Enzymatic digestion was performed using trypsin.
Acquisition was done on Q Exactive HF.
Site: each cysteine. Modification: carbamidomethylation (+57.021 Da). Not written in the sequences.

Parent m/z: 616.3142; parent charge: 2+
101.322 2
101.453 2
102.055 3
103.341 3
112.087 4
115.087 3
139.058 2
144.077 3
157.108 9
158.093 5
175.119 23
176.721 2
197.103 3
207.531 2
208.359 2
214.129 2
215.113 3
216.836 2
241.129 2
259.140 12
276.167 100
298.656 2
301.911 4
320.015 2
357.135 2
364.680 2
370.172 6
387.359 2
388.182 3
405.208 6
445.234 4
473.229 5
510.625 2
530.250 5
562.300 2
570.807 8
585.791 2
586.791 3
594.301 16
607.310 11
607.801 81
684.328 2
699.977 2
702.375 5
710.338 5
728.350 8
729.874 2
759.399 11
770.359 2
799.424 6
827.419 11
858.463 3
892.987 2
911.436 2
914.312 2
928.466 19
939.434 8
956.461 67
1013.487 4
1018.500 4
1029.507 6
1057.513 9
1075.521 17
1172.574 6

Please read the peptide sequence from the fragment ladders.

With m/z 616.3142 and charge 2+, the precursor has a neutral mass of 1230.614 Da.

y-ion ladder, read starting at the C-terminus, from H2O plus a proton (19.018):
y1 175.119: +156.101 = R
y2 276.167: +101.048 = T
y3 405.208: +129.041 = E
y(n) 702.375: +297.167 = an open gap
y(n) 759.399: +57.024 = G
y(n) 858.463: +99.064 = V
y(n) 1018.500: +160.037 = C(+57.02)
y(n) 1075.521: +57.021 = G
Spacing between the final y ion and MH+: 156.10 = R

b series read N-terminus first; origin at a proton (1.007):
b2 214.129: +213.122 = a gap, perhaps G + R, or N + V
b4 473.229: +259.100 = a gap, perhaps C(+57.02) + V, or M + Q
b5 530.250: +57.021 = G
b7 728.350: +198.100 = a gap, perhaps P + T
b8 827.419: +99.069 = V
b9 956.461: +129.042 = E
b10 1057.513: +101.052 = T
Delta mass, final b ion to full peptide (MH+ minus water): 156.10 = R

Together the steps give RGCVG[198.100 Da]VETR, with each open stretch written as its mass.

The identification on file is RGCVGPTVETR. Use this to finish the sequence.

Gap 198.100 -> PT (198.100)
Total: 1230.614 Da calculated, 1230.614 Da from the precursor.

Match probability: 99%
Peak annotations: 102.055 (imm E), 112.087 (imm R-NH3), 157.108 (y1-H2O), 158.093 (y1-NH3), 175.119 (y1), 197.103 (b2-NH3), 214.129 (b2), 259.140 (y2-NH3), 276.167 (y2), 357.135 (b3-NH3), 364.680 (b7++), 388.182 (y3-NH3), 405.208 (y3), 445.234 (a4), 473.229 (b4), 530.250 (b5), 607.310 (precursor-H2O++), 607.801 (precursor-NH3++), 702.375 (y6), 710.338 (b7-H2O), 728.350 (b7), 759.399 (y7), 799.424 (a8), 827.419 (b8), 858.463 (y8), 928.466 (a9), 939.434 (b9-NH3), 956.461 (b9), 1018.500 (y9), 1029.507 (a10), 1057.513 (b10), 1075.521 (y10)